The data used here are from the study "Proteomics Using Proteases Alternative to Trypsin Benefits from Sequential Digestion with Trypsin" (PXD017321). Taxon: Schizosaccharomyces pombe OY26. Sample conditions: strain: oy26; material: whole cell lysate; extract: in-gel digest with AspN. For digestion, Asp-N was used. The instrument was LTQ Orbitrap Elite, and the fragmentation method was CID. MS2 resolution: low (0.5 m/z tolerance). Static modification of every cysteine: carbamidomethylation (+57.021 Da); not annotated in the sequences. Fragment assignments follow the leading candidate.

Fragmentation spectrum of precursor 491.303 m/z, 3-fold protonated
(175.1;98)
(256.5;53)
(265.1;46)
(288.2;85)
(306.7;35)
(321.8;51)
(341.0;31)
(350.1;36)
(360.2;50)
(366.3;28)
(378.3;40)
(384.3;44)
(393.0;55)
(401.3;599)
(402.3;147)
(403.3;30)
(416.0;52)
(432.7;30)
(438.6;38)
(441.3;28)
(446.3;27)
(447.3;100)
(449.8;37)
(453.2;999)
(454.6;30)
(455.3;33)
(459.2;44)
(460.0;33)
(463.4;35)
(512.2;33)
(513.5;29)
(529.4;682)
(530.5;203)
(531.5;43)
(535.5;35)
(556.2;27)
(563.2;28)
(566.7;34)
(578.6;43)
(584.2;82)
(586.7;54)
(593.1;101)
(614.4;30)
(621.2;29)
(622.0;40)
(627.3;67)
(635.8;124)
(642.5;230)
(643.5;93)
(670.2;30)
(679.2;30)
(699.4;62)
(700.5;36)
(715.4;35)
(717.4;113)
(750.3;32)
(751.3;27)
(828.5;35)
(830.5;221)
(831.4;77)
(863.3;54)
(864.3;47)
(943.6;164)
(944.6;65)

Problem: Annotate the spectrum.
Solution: 175.1 (y1); 288.2 (y2); 378.3 (y6^2+); 384.3 (y3-NH3); 401.3 (y3); 402.3 (y3 isotope); 447.3 (y12-H2O^3+ or y12-NH3^3+); 453.2 (y12^3+); 529.4 (y4); 530.5 (y4 isotope); 593.1 (b11^2+); 635.8 (y11^2+); 642.5 (y5); 643.5 (y5 isotope); 699.4 (b7-H2O); 700.5 (b7-H2O isotope); 717.4 (b7); 830.5 (b8); 831.4 (b8 isotope); 943.6 (b9 or y8)

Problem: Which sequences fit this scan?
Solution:
  DSGRLTSLLKLIR, probability 99%

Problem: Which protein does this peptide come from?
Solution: Probable mannosyl-oligosaccharide glucosidase (SPAC6G10.09, O14255), residues 680 to 692.

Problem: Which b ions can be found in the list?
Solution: b7, b8 and b11.

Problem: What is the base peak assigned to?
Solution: m/z 453.2 is labelled y12^3+, which refers to the last 12 residues (SGRLTSLLKLIR), charge 3+.

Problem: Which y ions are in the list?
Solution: y1, y2, y3, y4, y5, y6, y11 and y12.